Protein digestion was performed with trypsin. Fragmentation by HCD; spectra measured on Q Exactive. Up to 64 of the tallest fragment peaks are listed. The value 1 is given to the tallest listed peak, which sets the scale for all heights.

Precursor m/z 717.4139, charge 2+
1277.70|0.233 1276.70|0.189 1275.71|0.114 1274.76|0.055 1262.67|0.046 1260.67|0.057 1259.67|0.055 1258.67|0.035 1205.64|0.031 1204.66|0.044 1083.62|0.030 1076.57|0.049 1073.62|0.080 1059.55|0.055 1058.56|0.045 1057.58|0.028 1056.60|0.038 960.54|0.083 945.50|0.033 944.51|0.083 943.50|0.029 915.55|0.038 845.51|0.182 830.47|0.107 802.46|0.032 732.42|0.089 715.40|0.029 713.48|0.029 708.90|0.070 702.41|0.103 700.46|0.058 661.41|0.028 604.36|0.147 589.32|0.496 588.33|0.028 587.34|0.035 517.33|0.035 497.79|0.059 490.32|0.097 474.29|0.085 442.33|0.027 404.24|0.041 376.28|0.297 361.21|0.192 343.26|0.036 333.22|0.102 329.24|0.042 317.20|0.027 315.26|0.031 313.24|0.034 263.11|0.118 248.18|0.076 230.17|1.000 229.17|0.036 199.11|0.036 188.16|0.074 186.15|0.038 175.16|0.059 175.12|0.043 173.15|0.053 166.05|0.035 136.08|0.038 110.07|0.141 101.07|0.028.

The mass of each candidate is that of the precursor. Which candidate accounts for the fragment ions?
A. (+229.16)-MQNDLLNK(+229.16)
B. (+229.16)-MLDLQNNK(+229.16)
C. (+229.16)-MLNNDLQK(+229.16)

(+229.16)-MLDLQNNK(+229.16), listed as B. Number of matched b and y ions: 6 for A, 14 for B and 7 for C.

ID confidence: near certain, 99%
Assignments:
| m/z | ion |
|---|---|
| 101.07 | Q immonium |
| 230.17 | cleaved tag |
| 333.22 | a1 |
| 361.21 | b1 |
| 376.28 | y1 |
| 474.29 | b2 |
| 490.32 | y2 |
| 587.34 | y3-NH3 |
| 589.32 | b3 |
| 604.36 | y3 |
| 702.41 | b4 |
| 708.90 | parent-NH3++ |
| 715.40 | y4-NH3 |
| 732.42 | y4 |
| 830.47 | b5 |
| 845.51 | y5 |
| 943.50 | y6-NH3 |
| 944.51 | b6 |
| 960.54 | y6 |
| 1056.60 | y7-NH3 |
| 1058.56 | b7 |
| 1073.62 | y7 |